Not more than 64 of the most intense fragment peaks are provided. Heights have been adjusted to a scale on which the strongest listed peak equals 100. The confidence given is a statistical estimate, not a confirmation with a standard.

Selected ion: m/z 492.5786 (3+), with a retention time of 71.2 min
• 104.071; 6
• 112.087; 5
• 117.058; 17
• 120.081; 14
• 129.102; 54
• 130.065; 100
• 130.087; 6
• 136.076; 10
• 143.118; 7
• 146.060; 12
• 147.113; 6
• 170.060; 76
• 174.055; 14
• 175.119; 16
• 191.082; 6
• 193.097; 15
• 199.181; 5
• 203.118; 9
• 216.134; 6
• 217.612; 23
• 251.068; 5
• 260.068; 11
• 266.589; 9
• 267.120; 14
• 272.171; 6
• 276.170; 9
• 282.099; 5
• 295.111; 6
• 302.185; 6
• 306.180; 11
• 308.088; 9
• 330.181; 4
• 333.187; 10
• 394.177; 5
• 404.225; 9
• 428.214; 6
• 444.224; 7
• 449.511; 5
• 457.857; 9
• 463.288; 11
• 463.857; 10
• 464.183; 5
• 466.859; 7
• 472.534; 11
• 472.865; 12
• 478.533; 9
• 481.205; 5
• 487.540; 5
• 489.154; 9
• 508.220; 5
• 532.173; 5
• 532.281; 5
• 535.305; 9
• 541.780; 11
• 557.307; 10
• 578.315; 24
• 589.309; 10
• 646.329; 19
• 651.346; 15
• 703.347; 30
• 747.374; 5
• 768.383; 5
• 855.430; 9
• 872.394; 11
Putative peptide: M[+15.9949]FVGGLSW[+3.9949]DTSKK 75%
Measured neutral mass: 1474.714 Da
Peak labels: {"120.08": "imm F", "129.10": "y1-H2O", "130.09": "y1-NH3", "147.11": "y1", "267.12": "a2", "295.11": "b2", "330.18": "b3-CH4SO", "394.18": "b3", "428.21": "y7 2+", "444.22": "b5-CH4SO", "463.29": "y4", "508.22": "b5", "541.78": "y10 2+", "557.31": "b6-CH4SO", "578.32": "y5", "768.38": "y6", "855.43": "y7"}

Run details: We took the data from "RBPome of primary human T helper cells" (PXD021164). The sample is from Homo sapiens. Conditions of this sample: material: CD4+ T helper cells (TH0 culture); treatment: UV crosslinking; extract: oligo-dT RNA interactome capture eluate, RNase treated. Digestion was done with trypsin. Instrument used: Q Exactive HF. Fragmentation used: HCD.